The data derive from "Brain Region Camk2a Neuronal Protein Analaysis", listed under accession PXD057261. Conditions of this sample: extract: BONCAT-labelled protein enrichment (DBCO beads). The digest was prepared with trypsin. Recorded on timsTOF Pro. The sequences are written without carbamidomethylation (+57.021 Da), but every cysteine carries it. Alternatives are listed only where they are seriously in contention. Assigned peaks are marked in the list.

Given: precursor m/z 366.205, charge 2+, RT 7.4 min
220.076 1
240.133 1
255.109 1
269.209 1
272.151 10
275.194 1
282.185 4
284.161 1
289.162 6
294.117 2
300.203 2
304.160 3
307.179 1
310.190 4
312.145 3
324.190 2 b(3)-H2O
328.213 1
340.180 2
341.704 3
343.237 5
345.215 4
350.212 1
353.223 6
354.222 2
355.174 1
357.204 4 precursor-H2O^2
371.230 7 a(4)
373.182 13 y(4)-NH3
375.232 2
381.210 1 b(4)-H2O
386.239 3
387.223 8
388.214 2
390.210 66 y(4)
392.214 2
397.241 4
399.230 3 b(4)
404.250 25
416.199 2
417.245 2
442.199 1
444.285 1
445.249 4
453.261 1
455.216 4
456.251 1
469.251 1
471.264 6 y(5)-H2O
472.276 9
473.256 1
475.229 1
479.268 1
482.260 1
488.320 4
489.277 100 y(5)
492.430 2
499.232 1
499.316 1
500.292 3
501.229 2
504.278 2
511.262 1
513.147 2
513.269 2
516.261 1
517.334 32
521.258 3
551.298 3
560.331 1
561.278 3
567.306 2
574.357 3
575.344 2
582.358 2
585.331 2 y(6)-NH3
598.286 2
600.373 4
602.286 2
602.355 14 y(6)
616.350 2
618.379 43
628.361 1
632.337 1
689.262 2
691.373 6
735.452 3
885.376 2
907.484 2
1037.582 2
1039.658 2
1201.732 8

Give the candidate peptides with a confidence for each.
ELVGRAS
Probability: 0.95
Could also be: none in contention